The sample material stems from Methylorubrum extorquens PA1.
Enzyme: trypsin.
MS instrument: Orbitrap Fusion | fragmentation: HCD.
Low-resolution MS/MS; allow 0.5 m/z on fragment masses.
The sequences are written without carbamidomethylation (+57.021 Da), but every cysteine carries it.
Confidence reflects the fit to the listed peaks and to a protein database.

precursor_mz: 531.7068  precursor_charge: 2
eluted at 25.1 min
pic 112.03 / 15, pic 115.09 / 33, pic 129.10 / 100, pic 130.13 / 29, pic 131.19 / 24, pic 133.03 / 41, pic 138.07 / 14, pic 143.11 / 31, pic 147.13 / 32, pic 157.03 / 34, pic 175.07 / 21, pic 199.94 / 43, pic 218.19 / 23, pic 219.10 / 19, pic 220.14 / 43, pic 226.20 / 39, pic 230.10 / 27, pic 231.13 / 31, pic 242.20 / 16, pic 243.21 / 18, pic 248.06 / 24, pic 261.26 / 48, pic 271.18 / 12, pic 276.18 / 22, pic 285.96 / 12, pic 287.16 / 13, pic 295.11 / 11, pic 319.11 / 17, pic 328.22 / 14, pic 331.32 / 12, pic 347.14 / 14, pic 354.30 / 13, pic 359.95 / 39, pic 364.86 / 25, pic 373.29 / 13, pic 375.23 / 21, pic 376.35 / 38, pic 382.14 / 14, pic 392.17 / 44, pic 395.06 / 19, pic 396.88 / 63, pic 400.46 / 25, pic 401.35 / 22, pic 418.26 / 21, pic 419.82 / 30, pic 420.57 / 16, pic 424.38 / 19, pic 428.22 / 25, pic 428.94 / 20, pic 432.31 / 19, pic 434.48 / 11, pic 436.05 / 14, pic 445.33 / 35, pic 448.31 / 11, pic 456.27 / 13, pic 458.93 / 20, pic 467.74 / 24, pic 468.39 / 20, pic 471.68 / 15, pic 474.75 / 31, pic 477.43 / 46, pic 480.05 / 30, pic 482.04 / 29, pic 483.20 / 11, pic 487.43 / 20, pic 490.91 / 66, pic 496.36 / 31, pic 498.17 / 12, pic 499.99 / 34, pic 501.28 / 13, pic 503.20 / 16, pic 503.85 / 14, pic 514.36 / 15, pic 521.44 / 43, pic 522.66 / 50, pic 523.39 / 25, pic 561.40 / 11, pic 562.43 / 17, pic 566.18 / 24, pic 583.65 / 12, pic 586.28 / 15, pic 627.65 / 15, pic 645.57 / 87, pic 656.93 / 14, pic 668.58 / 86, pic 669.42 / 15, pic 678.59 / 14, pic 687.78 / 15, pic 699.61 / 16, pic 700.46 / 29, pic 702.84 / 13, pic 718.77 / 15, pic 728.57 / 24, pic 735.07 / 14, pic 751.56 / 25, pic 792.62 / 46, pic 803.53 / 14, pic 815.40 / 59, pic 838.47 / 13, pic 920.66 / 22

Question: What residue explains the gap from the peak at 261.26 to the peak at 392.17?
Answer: The spacing of 130.91 matches methionine (M), whose residue mass is 131.04.

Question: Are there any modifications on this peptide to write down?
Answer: Yes, it has oxidation on M3.

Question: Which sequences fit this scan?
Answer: CSM[+15.9949]FEMNK (confident, 99%)

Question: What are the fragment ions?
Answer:
129.10 → y1-18
133.03 → a1
147.13 → y1
220.14 → a2
230.10 → b2-18
243.21 → y2-18
248.06 → b2
261.26 → y2
392.17 → y3
395.06 → b3
521.44 → y4
522.66 → p-18(2+)
668.58 → y5
669.42 → y5 iso1
815.40 → y6

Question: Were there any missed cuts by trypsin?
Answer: No missed cleavages.

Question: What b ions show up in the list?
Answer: b2 and b3.

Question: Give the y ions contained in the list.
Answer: y1, y2, y3, y4, y5 and y6.